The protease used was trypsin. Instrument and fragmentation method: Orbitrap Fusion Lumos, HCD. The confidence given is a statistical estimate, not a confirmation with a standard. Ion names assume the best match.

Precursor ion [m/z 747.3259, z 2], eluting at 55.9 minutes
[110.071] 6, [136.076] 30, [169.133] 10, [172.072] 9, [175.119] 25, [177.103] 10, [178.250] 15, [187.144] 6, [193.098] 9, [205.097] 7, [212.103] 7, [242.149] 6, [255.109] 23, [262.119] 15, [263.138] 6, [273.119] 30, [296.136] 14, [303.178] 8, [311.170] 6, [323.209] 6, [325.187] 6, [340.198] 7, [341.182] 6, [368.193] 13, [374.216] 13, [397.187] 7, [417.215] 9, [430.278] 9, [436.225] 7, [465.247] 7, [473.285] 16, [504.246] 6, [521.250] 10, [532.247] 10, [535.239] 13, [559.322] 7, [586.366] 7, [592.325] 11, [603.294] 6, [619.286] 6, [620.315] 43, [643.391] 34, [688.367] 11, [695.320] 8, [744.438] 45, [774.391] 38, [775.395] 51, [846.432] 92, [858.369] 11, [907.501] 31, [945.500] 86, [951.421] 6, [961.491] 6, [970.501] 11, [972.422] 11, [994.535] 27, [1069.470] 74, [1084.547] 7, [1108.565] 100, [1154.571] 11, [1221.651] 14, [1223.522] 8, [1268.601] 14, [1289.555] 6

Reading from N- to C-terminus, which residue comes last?
The residue is arginine (R).

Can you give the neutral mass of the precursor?
It is 1492.637 Da, since (m/z − 1.00728) × 2 gives that value.

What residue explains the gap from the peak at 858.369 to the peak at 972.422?
The spacing of 114.053 matches asparagine (N), whose residue mass is 114.043.

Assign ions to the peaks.
y1 +R	175.119
y2 +Q	303.178
y4 +DN	532.247
y6 +YY	858.369
y7 +N	972.422
y8 +P	1069.470
y8++	535.239
y10 +GY	1289.555
b2 +GF	205.097
b3 +G	262.119
a2	177.103
imm Y	136.076

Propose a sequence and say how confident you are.
* GFGYPNYYDNQR 99%
Probably mixed in: GTHPQVPGPVNC(+57.02)SYTGLVAGAR/3 at m/z 746.71, with b3 296.136, y4 374.216, y5 473.285, b5 521.250, y6 586.366, b6 620.315, y7 643.391, y8 744.438, b8 774.391, y9 907.501, y10 994.535, b11 1084.547, y12 1268.601